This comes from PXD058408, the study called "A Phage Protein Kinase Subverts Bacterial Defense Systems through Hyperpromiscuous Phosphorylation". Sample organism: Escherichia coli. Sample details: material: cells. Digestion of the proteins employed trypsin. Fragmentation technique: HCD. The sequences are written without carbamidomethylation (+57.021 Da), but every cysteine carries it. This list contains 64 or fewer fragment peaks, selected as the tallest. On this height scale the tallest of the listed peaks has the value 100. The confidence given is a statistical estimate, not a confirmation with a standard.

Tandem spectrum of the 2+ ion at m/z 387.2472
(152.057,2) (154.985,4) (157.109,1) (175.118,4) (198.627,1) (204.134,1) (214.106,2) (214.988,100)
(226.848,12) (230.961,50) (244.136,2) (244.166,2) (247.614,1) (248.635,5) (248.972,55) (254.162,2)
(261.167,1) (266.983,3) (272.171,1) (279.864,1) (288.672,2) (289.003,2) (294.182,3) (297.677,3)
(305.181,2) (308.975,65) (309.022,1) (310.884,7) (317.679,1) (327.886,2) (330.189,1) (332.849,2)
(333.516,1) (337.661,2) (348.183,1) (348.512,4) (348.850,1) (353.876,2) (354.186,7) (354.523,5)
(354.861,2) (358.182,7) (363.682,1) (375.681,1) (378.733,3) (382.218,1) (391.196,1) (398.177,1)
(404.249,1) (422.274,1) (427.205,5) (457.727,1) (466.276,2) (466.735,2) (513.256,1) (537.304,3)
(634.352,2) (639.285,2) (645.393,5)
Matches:
* KGAIVTGK (0.90)
Modified residues: none
Monoisotopic mass: 772.4807 Da
Backbone bonds with an ion: 4 of 7
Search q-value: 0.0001
Ion assignments:
(152.057,2)(?) (154.985,4)(?) (157.109,1)(?) (175.118,4)(?) (198.627,1)(?) (204.134,1)(y(2)) (214.106,2)(?) (214.988,100)(?)
(226.848,12)(?) (230.961,50)(?) (244.136,2)(?) (244.166,2)(?) (247.614,1)(?) (248.635,5)(?) (248.972,55)(?) (254.162,2)(?)
(261.167,1)(?) (266.983,3)(?) (272.171,1)(?) (279.864,1)(?) (288.672,2)(?) (289.003,2)(?) (294.182,3)(?) (297.677,3)(?)
(305.181,2)(y(3)) (308.975,65)(?) (309.022,1)(?) (310.884,7)(?) (317.679,1)(?) (327.886,2)(?) (330.189,1)(?) (332.849,2)(?)
(333.516,1)(?) (337.661,2)(?) (348.183,1)(?) (348.512,4)(?) (348.850,1)(?) (353.876,2)(?) (354.186,7)(?) (354.523,5)(?)
(354.861,2)(?) (358.182,7)(?) (363.682,1)(?) (375.681,1)(?) (378.733,3)(precursor-NH3^2) (382.218,1)(?) (391.196,1)(?) (398.177,1)(?)
(404.249,1)(y(4)) (422.274,1)(?) (427.205,5)(?) (457.727,1)(?) (466.276,2)(?) (466.735,2)(?) (513.256,1)(?) (537.304,3)(?)
(634.352,2)(?) (639.285,2)(?) (645.393,5)(y(7))